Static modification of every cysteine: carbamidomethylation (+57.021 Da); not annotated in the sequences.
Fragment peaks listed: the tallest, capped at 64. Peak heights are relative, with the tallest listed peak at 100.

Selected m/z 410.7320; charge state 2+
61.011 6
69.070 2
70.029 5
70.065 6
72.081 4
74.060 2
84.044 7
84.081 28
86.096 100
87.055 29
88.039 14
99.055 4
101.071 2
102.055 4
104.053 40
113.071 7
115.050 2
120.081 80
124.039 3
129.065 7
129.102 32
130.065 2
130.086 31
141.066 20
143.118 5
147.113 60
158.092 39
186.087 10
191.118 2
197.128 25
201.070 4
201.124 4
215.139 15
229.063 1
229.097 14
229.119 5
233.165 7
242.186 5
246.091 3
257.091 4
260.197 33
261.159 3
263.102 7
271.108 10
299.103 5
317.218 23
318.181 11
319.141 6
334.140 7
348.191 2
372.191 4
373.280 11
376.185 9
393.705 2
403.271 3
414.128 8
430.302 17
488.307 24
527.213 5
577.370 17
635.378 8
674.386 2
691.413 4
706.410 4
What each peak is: 147.113 [y1 +K] | 260.197 [y2 +L] | 373.280 [y3 +I] | 488.307 [y4 +D] | 635.378 [y5 +F] | 706.410 [y6 +A] | 186.087 [b2 +NA] | 129.102 [y1-18] | 130.086 [y1-17] | 242.186 [y2-18] | 87.055 [a1] | 158.092 [a2] | 201.124 [DI-28 internal] | 229.119 [DI internal] | 263.102 [FD internal] | 334.140 [AFD internal] | 376.185 [FDI internal] | 84.081 [K-17 immonium] | 86.096 [L/I immonium] | 88.039 [D immonium] | 120.081 [F immonium]
Rank 1: NAFDILK
ID confidence: firm, 99%
Close rivals: none in contention
Mods: none
Chemical formula: C38H61N9O11
Monoisotopic mass: 819.4491 Da
Error: +0.5 ppm
Bonds covered: 6 of 6
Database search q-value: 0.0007
Protein match: Phosphate acyltransferase (plsX, O24993)
Measured neutral mass: 819.449 Da

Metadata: Proteins were cut into peptides with trypsin.